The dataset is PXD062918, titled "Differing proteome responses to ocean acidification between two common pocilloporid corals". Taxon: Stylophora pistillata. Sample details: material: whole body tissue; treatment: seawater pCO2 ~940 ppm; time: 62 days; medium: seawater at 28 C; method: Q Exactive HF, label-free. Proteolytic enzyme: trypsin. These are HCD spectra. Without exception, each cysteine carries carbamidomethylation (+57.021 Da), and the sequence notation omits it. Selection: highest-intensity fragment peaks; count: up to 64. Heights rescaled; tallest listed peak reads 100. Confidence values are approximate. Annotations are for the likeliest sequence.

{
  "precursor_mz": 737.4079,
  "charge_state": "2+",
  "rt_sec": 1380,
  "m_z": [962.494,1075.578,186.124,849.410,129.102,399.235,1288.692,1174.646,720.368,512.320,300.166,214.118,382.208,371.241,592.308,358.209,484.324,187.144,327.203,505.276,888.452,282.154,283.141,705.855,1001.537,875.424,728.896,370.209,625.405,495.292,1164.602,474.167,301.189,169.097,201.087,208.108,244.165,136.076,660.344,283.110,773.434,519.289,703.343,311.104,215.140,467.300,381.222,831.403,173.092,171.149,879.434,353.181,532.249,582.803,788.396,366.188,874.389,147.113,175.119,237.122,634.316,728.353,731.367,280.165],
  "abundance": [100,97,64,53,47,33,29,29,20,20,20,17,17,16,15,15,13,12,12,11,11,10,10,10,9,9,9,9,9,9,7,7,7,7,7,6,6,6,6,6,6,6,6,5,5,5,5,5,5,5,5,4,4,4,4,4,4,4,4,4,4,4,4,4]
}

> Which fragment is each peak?
y1 +K = 147.11; y2 +P = 244.17; y3 +G = 301.19; y4 +G = 358.21; y5 +F = 505.28; y6 +S = 592.31; y7 +Q = 720.37; y8 +E = 849.41; y9 +I = 962.49; y10 +I = 1075.58; y11 +V = 1174.65; y12 +N = 1288.69; b2 +GK = 186.12; b3 +N = 300.17; b4 +V = 399.24; b5 +I = 512.32; b6 +I = 625.41; y1-18 = 129.10; y7-17 = 703.34; y8-18 = 831.40; b2-17 = 169.10; b3-18 = 282.15; b3-17 = 283.14; b4-18 = 381.22; b4-17 = 382.21; b5-17 = 495.29; a4 = 371.24; a5 = 484.32; prec-17^2 = 728.90; internal-NV = 214.12; internal-NVI = 327.20

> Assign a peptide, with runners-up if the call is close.
GKNVIIEQSFGGPK
Chance of being right: 0.99
Other candidates: none close

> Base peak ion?
The peak at m/z 962.494 is assigned to y9, which represents the last 9 residues (IEQSFGGPK), charge 1+.

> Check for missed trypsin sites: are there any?
It contains 1, located after K2.